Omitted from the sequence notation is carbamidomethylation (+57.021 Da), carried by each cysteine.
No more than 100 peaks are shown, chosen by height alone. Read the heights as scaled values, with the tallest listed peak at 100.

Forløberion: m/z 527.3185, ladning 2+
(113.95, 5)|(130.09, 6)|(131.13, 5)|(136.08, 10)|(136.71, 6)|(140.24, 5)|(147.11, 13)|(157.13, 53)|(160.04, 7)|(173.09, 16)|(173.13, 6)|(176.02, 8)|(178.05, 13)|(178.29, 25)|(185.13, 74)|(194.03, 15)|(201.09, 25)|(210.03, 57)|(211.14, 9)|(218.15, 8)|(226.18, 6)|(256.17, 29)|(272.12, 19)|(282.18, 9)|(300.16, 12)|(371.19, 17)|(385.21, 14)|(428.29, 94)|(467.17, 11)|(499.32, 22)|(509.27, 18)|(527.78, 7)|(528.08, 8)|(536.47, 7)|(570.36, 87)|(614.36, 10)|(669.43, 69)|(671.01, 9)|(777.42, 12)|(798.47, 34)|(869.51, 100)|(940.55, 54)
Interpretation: IAAEVAAPLAK
Confidence: 0.99
Could also be: n/a
Modified residues: none
Chemical formula: C48H84N12O14
Mass error: -0.5 ppm
Intensity explained: 75%
Backbone bonds with an ion: 9 of 10
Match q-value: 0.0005
Species: Drosophila melanogaster
Order not fixed by the main ion series: P8-L9
What each peak is:
y(9) 869.51
y(4) 428.29
y(6) 570.36
b(2) 185.13
y(7) 669.43
y(10) 940.55
a(2) 157.13
y(8) 798.47
b(3) 256.17
internal-AE 201.09
y(5) 499.32
internal-AAE 272.12
internal-AAEV 371.19
internal-AE-CO 173.09
b(4) 385.21
y(1) 147.11
internal-AEV 300.16
internal-PL 211.14
internal-APL 282.18
y(2) 218.15
y(1)-NH3 130.09

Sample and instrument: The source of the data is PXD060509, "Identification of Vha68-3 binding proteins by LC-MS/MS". The specimen is from Drosophila melanogaster. Experimental condition: strain: S2 cell line; material: cells; extract: anti-HA immunoprecipitate, in-gel digest. The enzyme used for digestion was trypsin. Analysis was carried out on Orbitrap Fusion Lumos. Charge deconvolution was applied to those fragments whose charge was readable.